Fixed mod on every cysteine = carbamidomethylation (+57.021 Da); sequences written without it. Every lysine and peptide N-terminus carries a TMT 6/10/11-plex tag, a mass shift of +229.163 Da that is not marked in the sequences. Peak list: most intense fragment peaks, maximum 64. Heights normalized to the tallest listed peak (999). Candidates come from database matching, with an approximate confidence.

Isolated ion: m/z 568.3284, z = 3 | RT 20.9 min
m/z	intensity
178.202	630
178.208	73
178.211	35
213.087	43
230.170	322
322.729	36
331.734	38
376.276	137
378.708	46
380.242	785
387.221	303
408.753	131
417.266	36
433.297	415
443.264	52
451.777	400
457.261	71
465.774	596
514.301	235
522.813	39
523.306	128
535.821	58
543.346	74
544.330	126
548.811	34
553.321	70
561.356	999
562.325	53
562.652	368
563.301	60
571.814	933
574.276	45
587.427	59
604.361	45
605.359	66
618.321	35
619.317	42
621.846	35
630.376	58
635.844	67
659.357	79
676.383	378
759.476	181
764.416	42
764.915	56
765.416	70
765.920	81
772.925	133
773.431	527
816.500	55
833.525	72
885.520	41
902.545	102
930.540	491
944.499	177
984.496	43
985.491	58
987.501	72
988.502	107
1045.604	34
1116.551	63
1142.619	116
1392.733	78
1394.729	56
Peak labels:
  376.28 y1
  433.30 y2
  561.36 y3
  676.38 y4
  773.43 y5
  387.22 y5++
  944.50 y7
  1116.55 y9
  587.43 b1
  322.73 b2++
  759.48 b3
  380.24 b3++
  816.50 b4
  408.75 b4++
  930.54 b5
  465.77 b5++
  514.30 b6++
  1142.62 b7
  571.81 b7++
  635.84 b8++
  543.35 y3-H2O
  544.33 y3-NH3
  659.36 y4-NH3
  378.71 y5-NH3++
  457.26 b5-NH3++
  563.30 b7-NH3++
  902.55 a5
  562.33 parent-H2O+++
  562.65 parent-NH3+++
  213.09 internal PN[Deamidated]
  230.17 whole tag
Ranked matches:
1. KGDGNPN[Deamidated]QGK | firm
Modified residues: deamidation on N7 | Precursor mass error: +0.9 ppm | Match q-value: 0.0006 | Protein: Ribosome-binding protein 1 (Rrbp1, Q99PL5) | Species: Mus musculus | Neutral mass: 1701.963 Da | Residues whose order the peaks leave open: none

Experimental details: The sample comes from Mus musculus. Sample conditions: run type: fraction series; material: liver; genotype: Hlcs floxed; time: 24 h fasted; tmt mix: eGFP-injected control and iCre-injected Hlcs liver knockout; fraction: 3. Digestion: trypsin. Instrument = Orbitrap Fusion Lumos; fragmentation = HCD.